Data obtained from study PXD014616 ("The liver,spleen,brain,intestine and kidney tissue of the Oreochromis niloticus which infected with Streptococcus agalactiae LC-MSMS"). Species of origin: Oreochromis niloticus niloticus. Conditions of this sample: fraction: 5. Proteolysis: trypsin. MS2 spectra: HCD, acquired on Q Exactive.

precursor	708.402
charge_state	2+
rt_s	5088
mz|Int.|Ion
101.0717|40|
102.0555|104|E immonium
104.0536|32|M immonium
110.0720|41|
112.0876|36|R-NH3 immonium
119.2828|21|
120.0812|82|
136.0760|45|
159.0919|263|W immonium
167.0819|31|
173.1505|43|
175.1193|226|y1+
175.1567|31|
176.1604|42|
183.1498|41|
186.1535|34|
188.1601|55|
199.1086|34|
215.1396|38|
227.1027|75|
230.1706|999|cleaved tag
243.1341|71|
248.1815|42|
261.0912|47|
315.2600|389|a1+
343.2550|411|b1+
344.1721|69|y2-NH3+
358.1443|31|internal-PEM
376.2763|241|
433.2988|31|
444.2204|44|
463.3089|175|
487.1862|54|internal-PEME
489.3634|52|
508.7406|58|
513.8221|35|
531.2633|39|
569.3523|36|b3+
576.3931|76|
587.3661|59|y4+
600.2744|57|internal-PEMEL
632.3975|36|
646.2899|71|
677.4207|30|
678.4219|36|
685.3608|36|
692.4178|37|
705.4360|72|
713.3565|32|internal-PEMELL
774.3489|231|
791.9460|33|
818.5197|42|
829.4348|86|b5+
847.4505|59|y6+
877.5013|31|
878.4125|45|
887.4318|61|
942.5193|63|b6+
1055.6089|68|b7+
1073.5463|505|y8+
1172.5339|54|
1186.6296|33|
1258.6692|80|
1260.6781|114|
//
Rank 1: (+229.16)-IPEMELLWR - confident, 99%
Mods: a TMT 6/10/11-plex tag on the N-terminus; Elemental formula: C63[13C]4H107N14[15N]O16S; Theoretical neutral mass: 1414.7845 Da; Matched intensity: 58%; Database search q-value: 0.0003; Protein: Integrator complex subunit 3 (INTS3, A0A669BXQ0); Location: 259-267; Precursor neutral mass: 1414.789 Da; Stretches of unproven order: P2-E3, M4-E5